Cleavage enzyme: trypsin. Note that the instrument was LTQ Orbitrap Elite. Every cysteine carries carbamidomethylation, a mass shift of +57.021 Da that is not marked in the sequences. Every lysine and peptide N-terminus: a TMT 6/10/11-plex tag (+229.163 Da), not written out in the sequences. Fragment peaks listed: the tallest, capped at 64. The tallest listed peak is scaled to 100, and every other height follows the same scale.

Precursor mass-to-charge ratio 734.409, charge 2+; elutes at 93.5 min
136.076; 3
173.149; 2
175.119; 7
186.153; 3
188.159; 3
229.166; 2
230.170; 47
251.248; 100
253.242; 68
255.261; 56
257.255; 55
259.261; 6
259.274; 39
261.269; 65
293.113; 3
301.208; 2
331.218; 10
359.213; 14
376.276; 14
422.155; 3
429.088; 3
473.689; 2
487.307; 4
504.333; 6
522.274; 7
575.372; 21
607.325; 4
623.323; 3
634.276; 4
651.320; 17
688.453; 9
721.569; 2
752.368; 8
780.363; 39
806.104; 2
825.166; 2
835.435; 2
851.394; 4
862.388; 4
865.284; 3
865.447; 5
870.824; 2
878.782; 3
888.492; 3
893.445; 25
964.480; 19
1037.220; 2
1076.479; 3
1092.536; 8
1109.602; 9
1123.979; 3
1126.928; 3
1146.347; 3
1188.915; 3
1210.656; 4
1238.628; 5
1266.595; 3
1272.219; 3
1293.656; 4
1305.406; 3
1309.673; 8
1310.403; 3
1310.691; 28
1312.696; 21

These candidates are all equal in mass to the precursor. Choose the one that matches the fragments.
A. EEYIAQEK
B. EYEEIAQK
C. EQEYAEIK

Candidate B. Counting the matched b and y ions gives 6 for A, 12 for B and 4 for C.

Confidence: 0.99
Labelled peaks: 136.076 = imm. Y; 230.170 = tag ion; 331.218 = a1; 359.213 = b1; 376.276 = y1; 422.155 = int(YEE); 487.307 = y2-NH3; 504.333 = y2; 522.274 = b2; 575.372 = y3; 623.323 = a3; 651.320 = b3; 688.453 = y4; 752.368 = a4; 780.363 = b4; 865.447 = a5; 893.445 = b5; 964.480 = b6; 1092.536 = b7; 1109.602 = y7